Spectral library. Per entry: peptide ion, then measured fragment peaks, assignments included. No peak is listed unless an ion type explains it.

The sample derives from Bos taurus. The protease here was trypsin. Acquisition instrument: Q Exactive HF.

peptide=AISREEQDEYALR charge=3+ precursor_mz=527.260
<p m="136.076" h="14"/> [Imm-Y] | <p m="157.133" h="85"/> [a2] | <p m="175.119" h="19"/> [y1]
<p m="185.129" h="18"/> [b2] | <p m="271.177" h="5"/> [y2-NH3] | <p m="288.202" h="8"/> [y2]
<p m="359.241" h="11"/> [y3] | <p m="522.302" h="27"/> [y4] | <p m="651.346" h="13"/> [y5]
<p m="686.340" h="6"/> [b6] | <p m="689.324" h="11"/> [y11-H2O^2] | <p m="689.816" h="24"/> [y11-NH3^2]
<p m="698.328" h="100"/> [y11^2] | <p m="754.866" h="7"/> [y12^2] | <p m="766.378" h="18"/> [y6]
<p m="929.432" h="9"/> [b8]
Confidence: very strong

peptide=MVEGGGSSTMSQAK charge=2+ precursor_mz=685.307
<p m="102.055" h="2"/> [Imm-E] | <p m="104.053" h="15"/> [Imm-M] | <p m="129.101" h="3"/> [y1-H2O]
<p m="147.112" h="6"/> [y1] | <p m="201.123" h="4"/> [y2-NH3] | <p m="203.121" h="100"/> [a2]
<p m="218.150" h="7"/> [y2] | <p m="229.118" h="5"/> [internal-VE] | <p m="231.116" h="43"/> [b2]
<p m="244.093" h="2"/> [internal-EGG] | <p m="346.207" h="5"/> [y3] | <p m="360.158" h="7"/> [b3]
<p m="433.238" h="14"/> [y4] | <p m="564.280" h="6"/> [y5] | <p m="665.328" h="12"/> [y6]
<p m="752.359" h="17"/> [y7] | <p m="839.392" h="9"/> [y8] | <p m="896.415" h="9"/> [y9]
<p m="953.436" h="11"/> [y10] | <p m="1010.459" h="34"/> [y11] | <p m="1121.495" h="10"/> [y12-H2O]
<p m="1139.492" h="33"/> [y12]
Confidence: very strong

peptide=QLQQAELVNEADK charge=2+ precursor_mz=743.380
<p m="214.155" h="26"/> [a2] | <p m="224.140" h="35"/> [b2-H2O] | <p m="225.125" h="31"/> [b2-NH3]
<p m="242.150" h="29"/> [b2] | <p m="353.181" h="42"/> [b3-NH3] | <p m="370.208" h="19"/> [b3]
<p m="552.282" h="28"/> [b5-NH3] | <p m="576.267" h="59"/> [y5] | <p m="675.337" h="32"/> [y6]
<p m="734.374" h="100"/> [p-H2O^2] | <p m="788.427" h="28"/> [y7] | <p m="917.461" h="31"/> [y8]
<p m="988.499" h="42"/> [y9] | <p m="1116.563" h="27"/> [y10] | <p m="1117.558" h="33"/> [y10+i]
Confidence: very strong